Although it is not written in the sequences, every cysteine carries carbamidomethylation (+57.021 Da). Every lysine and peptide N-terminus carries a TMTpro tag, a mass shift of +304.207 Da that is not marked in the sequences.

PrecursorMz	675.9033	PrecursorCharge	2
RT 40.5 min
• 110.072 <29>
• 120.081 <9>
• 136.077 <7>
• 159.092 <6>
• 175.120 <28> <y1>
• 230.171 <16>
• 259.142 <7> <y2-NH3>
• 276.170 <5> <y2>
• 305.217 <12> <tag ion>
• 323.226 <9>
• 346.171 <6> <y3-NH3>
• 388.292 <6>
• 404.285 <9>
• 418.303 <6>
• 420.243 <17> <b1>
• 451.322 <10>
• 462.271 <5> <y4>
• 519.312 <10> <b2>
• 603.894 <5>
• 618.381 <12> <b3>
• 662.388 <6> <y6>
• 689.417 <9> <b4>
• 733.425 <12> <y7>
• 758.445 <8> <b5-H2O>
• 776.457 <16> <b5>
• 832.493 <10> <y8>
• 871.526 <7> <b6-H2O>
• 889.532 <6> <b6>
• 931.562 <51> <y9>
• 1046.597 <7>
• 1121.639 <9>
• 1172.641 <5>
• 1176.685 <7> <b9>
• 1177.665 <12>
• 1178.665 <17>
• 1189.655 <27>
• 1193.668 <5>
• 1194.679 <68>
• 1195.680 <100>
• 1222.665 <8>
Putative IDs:
- DVVASLVSTR [confident]
Chemical formula: C52[13C]7H104N14[15N]2O19
Precursor mass error: +6.0 ppm
Share of listed intensity explained: 39%
Cleavages seen: 8 of 9
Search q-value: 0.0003
Protein match: Neogenin (Neo1, P97798)
Location: 475-484
Taxon: Mus musculus
Measured neutral mass: 1349.792 Da
Order not shown by the fragments: V7-S8

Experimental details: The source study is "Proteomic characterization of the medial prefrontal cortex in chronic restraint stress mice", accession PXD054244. The sample derives from Mus musculus. Conditions of this sample: material: medial prefrontal cortex. For digestion, trypsin was used. MS instrument: Orbitrap Fusion Lumos.